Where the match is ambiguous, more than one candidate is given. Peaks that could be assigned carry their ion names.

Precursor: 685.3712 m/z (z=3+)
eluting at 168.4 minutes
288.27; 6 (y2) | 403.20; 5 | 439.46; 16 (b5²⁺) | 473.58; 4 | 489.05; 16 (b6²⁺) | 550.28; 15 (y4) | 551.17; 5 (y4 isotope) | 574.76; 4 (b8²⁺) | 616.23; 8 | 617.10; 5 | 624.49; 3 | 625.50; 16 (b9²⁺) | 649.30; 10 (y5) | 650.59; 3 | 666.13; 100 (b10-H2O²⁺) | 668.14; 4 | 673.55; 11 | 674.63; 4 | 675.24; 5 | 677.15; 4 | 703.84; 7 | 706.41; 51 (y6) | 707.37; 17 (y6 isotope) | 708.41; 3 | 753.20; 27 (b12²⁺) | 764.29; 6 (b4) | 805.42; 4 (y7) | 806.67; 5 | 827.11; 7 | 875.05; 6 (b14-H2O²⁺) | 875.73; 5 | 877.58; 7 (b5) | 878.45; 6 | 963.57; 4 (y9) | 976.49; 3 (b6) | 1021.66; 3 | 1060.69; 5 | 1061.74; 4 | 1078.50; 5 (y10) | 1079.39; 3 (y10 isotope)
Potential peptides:
1. [TMT6plex]-C[Carbamidomethyl]IFNLVDGTVGVFDLR, confident
Calculated mass: 2053.0869 Da | Mass error: +2.4 ppm | Share of listed intensity explained: 76% | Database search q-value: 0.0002

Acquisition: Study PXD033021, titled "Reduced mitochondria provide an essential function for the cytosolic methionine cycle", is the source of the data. Sample origin: Paratrimastix pyriformis. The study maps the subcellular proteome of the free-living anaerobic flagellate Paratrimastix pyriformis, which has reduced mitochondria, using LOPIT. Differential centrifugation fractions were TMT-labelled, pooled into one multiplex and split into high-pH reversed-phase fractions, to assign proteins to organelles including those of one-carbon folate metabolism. Experimental condition: material: cells; tmt channels: differential centrifugation subcellular fractions (LOPIT). The digest was prepared with trypsin. Run on Orbitrap Fusion, fragmented with CID. Expect fragment mass errors of up to 0.5 m/z.